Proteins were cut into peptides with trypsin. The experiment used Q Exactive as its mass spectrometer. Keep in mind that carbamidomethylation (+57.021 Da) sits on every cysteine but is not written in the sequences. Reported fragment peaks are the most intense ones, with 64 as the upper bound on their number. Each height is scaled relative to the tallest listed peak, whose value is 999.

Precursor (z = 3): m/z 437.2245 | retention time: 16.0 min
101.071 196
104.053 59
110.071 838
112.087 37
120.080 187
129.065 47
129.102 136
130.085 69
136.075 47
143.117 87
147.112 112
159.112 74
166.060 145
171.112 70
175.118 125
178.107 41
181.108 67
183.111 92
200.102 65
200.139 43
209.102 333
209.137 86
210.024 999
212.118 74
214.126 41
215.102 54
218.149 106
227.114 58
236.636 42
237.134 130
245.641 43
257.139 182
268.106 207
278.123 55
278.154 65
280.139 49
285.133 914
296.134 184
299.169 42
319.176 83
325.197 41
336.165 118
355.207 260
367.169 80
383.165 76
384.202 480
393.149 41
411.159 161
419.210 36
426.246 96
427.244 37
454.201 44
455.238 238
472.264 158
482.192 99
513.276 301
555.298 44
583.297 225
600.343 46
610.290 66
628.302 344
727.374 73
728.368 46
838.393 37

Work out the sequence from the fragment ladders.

Precursor at m/z 437.2245 and 3+, hence neutral mass 1308.652 Da.

y ions: C-terminus first, starting mass water plus a proton (19.018):
y1 147.112: +128.094 = K
y2 218.149: +71.037 = A
y3 355.207: +137.058 = H
y4 426.246: +71.039 = A
y5 513.276: +87.030 = S
y6 628.302: +115.026 = D
y7 727.374: +99.072 = V
Delta (MH+ - last y): 582.28 = a gap (residues unknown)

b-ion series, N-terminus onward, starting at 1.007 (a proton):
b2 285.133: +284.126 = a gap, perhaps F + H
b3 384.202: +99.069 = V
b4 455.238: +71.036 = A
b5 583.297: +128.059 = Q

From these steps alone: [284.126 Da]VAQVDSAHAK.

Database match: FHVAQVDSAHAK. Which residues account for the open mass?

FH accounts for the 284.126 gap (calc. 284.127).
Whole peptide: calculated 1308.657 Da, measured 1308.652.

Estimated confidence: almost certain, 99%
Peak identities:
101.071 Imm-Q
110.071 Imm-H
120.080 Imm-F
129.102 y1-H2O
130.085 y1-NH3
143.117 internal VA-CO
147.112 y1
171.112 internal VA
178.107 y3²⁺
181.108 internal AH-CO
200.102 internal AQ
200.139 y2-H2O
209.102 internal AH
209.137 internal HV-CO
215.102 internal VD
218.149 y2
237.134 internal HV
257.139 y5²⁺
278.123 internal SAH-H2O
280.139 internal AHA
285.133 b2
296.134 internal SAH
299.169 internal VAQ
355.207 y3
367.169 internal SAHA
384.202 b3
411.159 internal DSAH
419.210 y8-H2O²⁺
426.246 y4
427.244 a4
455.238 b4
513.276 y5
555.298 a5
583.297 b5
610.290 y6-H2O
628.302 y6
727.374 y7